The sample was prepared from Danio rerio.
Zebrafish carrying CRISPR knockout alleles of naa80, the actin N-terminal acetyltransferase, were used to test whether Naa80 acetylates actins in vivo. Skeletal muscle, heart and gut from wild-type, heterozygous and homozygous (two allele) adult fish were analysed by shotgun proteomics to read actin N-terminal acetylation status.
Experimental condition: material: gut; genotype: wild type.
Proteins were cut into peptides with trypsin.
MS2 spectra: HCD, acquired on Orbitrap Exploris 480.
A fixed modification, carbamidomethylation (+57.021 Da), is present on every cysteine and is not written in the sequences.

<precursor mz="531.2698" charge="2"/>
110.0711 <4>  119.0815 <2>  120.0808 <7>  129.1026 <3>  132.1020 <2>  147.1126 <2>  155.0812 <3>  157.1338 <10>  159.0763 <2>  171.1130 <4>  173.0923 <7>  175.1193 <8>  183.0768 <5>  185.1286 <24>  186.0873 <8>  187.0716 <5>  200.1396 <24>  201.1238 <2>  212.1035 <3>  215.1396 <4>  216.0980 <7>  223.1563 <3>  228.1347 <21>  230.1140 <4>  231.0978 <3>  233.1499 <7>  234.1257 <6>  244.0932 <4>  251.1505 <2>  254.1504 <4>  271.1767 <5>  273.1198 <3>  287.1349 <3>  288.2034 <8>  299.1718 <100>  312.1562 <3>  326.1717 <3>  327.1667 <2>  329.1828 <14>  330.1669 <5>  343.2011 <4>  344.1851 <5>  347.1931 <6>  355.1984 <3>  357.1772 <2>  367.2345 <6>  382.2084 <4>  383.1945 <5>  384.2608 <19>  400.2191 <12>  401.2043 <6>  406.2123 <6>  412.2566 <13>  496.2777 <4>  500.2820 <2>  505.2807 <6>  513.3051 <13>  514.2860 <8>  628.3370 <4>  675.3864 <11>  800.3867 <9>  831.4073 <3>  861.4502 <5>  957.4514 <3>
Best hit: EAGEGLVCVK
Confidence: high
Theoretical neutral mass: 1060.5223 Da
Precursor error: +2.6 ppm
Share of listed intensity explained: 10%
Bonds covered: 5 of 9
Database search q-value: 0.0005
Neutral mass: 1060.525 Da
Order not fixed by the main ion series: E1-A2, G3-E4, G5-L6, C8-V9
Fragment assignments:
y1 +K: 147.1126
y3 +CV: 406.2123
y4 +V: 505.2807
y6 +GL: 675.3864
y8 +GE: 861.4502
y1-H2O: 129.1026
b2-H2O: 183.0768
a2: 173.0923
a3: 230.1140